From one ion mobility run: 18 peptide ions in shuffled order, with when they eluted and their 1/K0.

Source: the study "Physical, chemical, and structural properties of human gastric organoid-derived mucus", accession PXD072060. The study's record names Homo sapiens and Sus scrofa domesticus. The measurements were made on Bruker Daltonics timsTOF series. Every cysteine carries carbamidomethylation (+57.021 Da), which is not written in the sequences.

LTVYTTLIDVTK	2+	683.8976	48.6	0.954
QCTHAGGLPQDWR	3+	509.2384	23.5	0.745
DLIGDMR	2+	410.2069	25.2	0.759
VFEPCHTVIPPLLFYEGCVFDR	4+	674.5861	70.7	0.900
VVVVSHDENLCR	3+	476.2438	19.8	0.727
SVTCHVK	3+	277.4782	2.4	0.641
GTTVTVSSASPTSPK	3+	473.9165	18.0	0.784
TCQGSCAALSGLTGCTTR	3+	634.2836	29.1	0.876
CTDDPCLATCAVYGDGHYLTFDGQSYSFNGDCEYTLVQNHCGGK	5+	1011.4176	56.1	1.108
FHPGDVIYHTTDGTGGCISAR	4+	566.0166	33.9	0.787
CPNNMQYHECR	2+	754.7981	10.9	0.965
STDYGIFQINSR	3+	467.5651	38.2	0.753
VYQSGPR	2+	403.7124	3.5	0.725
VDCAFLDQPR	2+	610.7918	27.4	0.881
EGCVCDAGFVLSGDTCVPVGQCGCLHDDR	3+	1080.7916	44.6	1.012
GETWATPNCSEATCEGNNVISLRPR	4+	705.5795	40.7	0.911
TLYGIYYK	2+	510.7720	30.9	0.824
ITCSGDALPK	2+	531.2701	16.6	0.808